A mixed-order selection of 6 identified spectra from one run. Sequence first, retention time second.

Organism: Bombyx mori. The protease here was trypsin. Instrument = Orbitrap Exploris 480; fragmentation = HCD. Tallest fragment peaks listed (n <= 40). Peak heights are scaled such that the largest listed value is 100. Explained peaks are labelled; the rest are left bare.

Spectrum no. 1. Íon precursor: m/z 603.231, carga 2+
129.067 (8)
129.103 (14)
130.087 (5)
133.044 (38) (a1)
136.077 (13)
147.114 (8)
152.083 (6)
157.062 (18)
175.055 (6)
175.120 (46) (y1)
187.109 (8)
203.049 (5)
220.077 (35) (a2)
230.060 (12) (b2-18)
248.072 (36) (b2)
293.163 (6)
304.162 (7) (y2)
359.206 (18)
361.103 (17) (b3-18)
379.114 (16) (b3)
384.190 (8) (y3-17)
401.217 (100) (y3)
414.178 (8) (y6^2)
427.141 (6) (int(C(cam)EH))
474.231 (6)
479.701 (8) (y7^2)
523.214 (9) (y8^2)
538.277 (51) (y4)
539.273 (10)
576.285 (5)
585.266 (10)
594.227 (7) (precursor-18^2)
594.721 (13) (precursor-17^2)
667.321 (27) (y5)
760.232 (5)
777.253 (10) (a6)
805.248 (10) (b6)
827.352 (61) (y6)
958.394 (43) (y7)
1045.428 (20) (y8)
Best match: C(cam)SMC(cam)EHPER
Certainty: secure
Alternatives: -
Recorded at 29.9 min

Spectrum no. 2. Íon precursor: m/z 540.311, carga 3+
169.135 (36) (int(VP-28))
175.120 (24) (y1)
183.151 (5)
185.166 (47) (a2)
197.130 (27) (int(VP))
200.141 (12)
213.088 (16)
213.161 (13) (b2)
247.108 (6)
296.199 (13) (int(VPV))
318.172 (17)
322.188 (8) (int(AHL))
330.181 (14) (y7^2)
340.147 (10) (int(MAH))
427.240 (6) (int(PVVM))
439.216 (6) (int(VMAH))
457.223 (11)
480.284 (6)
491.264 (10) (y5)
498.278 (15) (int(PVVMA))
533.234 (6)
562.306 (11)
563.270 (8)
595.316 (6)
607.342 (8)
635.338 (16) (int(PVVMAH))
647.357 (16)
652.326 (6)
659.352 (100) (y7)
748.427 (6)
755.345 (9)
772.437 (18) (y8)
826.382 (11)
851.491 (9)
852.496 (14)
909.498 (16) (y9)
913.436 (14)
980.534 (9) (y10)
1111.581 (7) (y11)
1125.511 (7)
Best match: IVPVVMAHLPAGTSAR
Certainty: secure
Alternatives: -
Recorded at 86.0 min

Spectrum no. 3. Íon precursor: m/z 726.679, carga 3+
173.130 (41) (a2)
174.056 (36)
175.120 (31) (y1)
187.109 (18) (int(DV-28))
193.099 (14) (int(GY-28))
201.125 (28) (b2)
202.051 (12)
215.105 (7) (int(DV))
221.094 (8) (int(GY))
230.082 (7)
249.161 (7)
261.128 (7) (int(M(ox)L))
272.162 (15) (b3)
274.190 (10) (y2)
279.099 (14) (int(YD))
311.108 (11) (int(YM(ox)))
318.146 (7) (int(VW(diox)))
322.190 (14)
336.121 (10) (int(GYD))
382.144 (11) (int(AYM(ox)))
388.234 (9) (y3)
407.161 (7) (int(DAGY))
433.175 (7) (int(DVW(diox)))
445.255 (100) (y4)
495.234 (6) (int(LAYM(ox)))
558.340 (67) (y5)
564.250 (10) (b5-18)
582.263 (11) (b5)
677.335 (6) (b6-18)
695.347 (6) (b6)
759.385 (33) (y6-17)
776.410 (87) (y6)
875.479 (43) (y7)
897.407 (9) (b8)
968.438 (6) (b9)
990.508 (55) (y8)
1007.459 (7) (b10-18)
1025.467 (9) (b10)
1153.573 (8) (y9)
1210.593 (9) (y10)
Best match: SLAYM(ox)LSDAGYDVW(diox)LGNVR
Certainty: probable
Alternatives: -
Recorded at 108.6 min

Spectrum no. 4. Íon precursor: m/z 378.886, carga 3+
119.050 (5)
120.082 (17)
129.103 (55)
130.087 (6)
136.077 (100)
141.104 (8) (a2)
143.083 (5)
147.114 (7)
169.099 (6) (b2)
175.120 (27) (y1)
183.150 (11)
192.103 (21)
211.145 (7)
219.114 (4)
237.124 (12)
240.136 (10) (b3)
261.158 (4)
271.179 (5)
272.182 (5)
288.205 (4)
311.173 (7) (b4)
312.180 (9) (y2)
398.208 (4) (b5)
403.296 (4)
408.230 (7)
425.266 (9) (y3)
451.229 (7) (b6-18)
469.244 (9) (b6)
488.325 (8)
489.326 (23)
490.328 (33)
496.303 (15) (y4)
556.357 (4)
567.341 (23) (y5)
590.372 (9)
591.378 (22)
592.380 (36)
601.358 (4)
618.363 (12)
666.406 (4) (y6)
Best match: PAAASAVAALHR
Certainty: secure
Alternatives: -
Recorded at 49.4 min

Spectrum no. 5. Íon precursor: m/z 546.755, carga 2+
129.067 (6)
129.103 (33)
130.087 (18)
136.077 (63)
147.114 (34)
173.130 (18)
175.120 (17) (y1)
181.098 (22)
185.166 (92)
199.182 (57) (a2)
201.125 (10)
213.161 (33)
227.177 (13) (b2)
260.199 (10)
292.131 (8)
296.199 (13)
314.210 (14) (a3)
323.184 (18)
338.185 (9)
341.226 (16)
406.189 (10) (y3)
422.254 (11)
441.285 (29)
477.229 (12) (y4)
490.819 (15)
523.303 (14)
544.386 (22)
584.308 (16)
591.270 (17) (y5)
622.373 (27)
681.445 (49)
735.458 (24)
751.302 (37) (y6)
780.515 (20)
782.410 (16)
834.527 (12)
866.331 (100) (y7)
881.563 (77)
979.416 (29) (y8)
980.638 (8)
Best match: ILDC(cam)NAAC(cam)R
Certainty: secure
Alternatives: -
Recorded at 36.5 min

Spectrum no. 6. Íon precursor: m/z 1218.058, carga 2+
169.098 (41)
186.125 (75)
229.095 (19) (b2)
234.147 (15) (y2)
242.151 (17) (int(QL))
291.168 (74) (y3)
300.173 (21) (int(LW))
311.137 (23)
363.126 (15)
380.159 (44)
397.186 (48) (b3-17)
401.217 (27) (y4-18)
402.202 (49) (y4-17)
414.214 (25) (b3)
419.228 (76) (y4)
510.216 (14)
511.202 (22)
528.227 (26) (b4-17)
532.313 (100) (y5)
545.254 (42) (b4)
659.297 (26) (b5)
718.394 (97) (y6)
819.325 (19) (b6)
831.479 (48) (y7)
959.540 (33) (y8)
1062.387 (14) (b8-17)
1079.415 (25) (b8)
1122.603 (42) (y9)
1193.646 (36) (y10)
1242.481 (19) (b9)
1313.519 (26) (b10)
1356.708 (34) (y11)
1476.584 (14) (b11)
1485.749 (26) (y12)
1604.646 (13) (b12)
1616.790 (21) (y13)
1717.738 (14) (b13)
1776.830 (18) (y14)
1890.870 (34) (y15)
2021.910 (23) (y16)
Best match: NNK(cam)MNC(cam)MEYAYQLWLQGSK
Certainty: probable
Alternatives: -
Recorded at 106.1 min